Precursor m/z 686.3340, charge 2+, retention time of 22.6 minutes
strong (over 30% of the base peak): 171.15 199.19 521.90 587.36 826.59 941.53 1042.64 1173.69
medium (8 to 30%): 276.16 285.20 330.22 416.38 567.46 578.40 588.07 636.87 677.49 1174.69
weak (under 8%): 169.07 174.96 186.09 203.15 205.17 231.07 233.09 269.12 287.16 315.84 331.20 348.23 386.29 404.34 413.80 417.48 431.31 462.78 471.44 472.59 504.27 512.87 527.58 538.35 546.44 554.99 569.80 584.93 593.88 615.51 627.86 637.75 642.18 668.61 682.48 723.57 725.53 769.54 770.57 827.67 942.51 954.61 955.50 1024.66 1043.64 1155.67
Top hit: VVMTDGSDYKTR (prob. 0.99)
Matched intensity: 79%
Cleavages seen: 10 of 11
Taxon: Methylorubrum extorquens
Observed mass: 1370.653 Da
Residues whose order the peaks leave open: T11-R12
Fragment assignments:
| m/z | ion |
|---|---|
| 171.15 | a2+ |
| 199.19 | b2+ |
| 276.16 | y2+ |
| 330.22 | b3+ |
| 386.29 | y3-H2O+ |
| 404.34 | y3+ |
| 413.80 | y7++ |
| 431.31 | b4+ |
| 471.44 | y8++ |
| 521.90 | y9++ |
| 546.44 | b5+ |
| 567.46 | y4+ |
| 578.40 | y10-H2O++ |
| 587.36 | y10++ |
| 636.87 | y11++ |
| 677.49 | precursor-H2O++ |
| 682.48 | y5+ |
| 769.54 | y6+ |
| 770.57 | y6+ 13C |
| 826.59 | y7+ |
| 827.67 | y7+ 13C |
| 941.53 | y8+ |
| 942.51 | y8+ 13C |
| 1024.66 | y9-H2O+ |
| 1042.64 | y9+ |
| 1043.64 | y9+ 13C |
| 1155.67 | y10-H2O+ |
| 1173.69 | y10+ |
| 1174.69 | y10+ 13C |

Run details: Sample source (organism): Methylorubrum extorquens PA1. Conditions of this sample: strain: PA1; material: bacterial cells. The peptides result from digestion with trypsin. For these measurements the instrument was Orbitrap Fusion and fragmentation was done by HCD. The fragment scans are low resolution (about ±0.5 m/z).